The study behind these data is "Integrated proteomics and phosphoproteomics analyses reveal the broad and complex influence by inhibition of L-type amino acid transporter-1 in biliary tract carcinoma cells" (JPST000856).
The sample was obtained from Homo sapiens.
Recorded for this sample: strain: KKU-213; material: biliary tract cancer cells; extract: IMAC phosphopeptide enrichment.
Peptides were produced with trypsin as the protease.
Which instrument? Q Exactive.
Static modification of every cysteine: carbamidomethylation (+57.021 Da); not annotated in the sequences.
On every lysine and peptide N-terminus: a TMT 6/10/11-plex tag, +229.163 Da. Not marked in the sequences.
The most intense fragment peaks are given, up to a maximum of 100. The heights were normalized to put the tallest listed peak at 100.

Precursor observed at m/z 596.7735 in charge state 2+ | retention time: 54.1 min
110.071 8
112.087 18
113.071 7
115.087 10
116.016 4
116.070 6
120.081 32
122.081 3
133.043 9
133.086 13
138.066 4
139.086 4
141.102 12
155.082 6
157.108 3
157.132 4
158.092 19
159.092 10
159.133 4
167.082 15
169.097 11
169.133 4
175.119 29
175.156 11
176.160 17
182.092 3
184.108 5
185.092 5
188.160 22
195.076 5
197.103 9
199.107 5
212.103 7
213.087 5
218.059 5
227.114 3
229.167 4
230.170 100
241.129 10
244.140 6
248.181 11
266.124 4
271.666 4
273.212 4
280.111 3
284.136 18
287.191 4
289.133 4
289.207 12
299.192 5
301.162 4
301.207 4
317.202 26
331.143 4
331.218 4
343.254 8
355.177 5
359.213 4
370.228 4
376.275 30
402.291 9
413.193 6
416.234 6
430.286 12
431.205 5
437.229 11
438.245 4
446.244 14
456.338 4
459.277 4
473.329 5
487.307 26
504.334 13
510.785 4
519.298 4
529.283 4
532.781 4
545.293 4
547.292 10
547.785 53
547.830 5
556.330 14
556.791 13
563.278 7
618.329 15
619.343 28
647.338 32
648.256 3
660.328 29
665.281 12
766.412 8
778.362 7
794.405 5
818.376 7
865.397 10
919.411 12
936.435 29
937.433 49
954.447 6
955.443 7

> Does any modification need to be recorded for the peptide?
Yes; phosphorylation on S7.

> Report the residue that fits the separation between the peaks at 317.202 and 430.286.
The distance between the peaks is 113.084, which fits the residue mass of leucine or isoleucine (L/I), 113.084.

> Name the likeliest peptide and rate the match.
1. SIGCFGS[Phospho]R - confident, 99%

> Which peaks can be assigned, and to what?
112.087 [imm R-NH3], 120.081 [imm F], 133.043 [imm C(cam)], 157.108 [y1-H2O], 158.092 [y1-NH3], 175.119 [y1], 230.170 [intact tag], 244.140 [y2-H3PO4], 289.207 [a1], 301.162 [y3-H3PO4], 317.202 [b1], 331.143 [int. IGC], 402.291 [a2], 430.286 [b2], 487.307 [b3], 547.785 [precursor-H3PO4++], 619.343 [a4], 647.338 [b4], 665.281 [y6-H3PO4], 766.412 [a5], 778.362 [y7-H3PO4], 794.405 [b5]

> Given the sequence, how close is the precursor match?
Error +1.2 ppm vs. calculated m/z 596.7728.

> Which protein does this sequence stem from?
Plakophilin-2 (PKP2, Q99959), residues 644 to 651.

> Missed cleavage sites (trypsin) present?
No, none.